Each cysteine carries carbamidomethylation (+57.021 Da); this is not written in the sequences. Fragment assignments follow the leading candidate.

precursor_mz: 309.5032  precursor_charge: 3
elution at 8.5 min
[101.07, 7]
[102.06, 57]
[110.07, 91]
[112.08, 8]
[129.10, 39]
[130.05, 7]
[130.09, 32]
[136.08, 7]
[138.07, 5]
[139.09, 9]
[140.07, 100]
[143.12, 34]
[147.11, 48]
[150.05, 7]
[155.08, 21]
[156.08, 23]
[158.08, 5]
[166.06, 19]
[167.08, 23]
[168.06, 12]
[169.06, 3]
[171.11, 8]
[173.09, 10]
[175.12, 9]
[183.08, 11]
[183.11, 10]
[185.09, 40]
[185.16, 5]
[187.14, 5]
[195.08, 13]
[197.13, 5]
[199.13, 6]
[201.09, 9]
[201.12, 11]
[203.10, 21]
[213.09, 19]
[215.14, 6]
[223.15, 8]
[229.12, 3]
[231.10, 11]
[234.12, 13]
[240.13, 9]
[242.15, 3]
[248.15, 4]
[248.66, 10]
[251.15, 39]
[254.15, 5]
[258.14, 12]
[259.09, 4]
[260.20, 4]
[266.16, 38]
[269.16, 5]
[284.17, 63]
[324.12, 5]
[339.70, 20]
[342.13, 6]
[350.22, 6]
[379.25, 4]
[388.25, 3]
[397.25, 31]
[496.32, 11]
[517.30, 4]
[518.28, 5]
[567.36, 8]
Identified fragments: 147.11 y1 +K, 284.17 y2 +H, 397.25 y3 +I, 199.13 y3^2+, 496.32 y4 +V, 248.66 y4^2+, 567.36 y5 +A, 231.10 b2 +ET, 129.10 y1-H2O, 130.09 y1-NH3, 266.16 y2-H2O, 379.25 y3-H2O, 339.70 y6-H2O^2+, 213.09 b2-H2O, 342.13 b3-H2O, 102.06 a1, 203.10 a2, 143.12 int AV-CO, 171.11 int AV, 173.09 int EA-CO, 183.08 int EA-H2O, 201.09 int EA, 223.15 int IH-CO, 251.15 int IH, 350.22 int VIH, 110.07 imm. H
Sequences that fit:
- ETEAVIHK 99%
Modified residues: none
Intensity explained: 59%
Bonds covered: 6 of 7
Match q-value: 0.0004
From protein: Dynein axonemal assembly factor 5 (DNAAF5, Q86Y56)
Protein positions: 827-834
Species: Homo sapiens

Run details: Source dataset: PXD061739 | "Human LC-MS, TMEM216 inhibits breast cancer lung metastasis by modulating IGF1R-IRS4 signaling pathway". Sample from Homo sapiens. Anti-Flag affinity purification from Flag-TMEM216 293FT cell extracts, SDS-PAGE with Coomassie staining, band excision, trypsin digestion, nanoLC-MS/MS on Q Exactive, MASCOT search. Sample conditions: strain: 293FT; material: cells; genotype: Flag-TMEM216 expression; treatment: Flag pull-down, bait TMEM216; extract: anti-Flag affinity eluate, SDS-PAGE gel band. Cleavage enzyme: trypsin. Acquisition: HCD on Q Exactive.